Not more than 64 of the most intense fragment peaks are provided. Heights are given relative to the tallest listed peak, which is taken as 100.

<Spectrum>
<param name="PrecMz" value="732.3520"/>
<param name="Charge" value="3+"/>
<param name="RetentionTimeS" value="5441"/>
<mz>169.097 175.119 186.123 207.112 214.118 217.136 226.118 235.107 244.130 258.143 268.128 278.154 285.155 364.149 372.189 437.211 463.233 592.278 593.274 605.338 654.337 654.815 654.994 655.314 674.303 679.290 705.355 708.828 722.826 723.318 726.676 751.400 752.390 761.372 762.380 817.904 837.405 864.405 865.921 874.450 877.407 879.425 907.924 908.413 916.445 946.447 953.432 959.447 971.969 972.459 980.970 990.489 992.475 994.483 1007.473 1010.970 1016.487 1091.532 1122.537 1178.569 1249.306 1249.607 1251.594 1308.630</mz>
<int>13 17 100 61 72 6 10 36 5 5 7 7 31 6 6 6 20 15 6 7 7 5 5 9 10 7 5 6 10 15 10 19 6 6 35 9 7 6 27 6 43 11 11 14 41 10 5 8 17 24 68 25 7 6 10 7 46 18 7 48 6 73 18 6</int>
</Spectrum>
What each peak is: no assignments
Plausible peptides: none found
Measured neutral mass: 2194.034 Da

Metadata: The sample under study is from Bacillus atrophaeus ATCC 9372. Conditions of this sample: strain: ATCC 9372; material: spores; extract: SDS-PAGE single band, trypsin digest. Enzyme used for proteolysis: trypsin. Acquired on Q Exactive HF.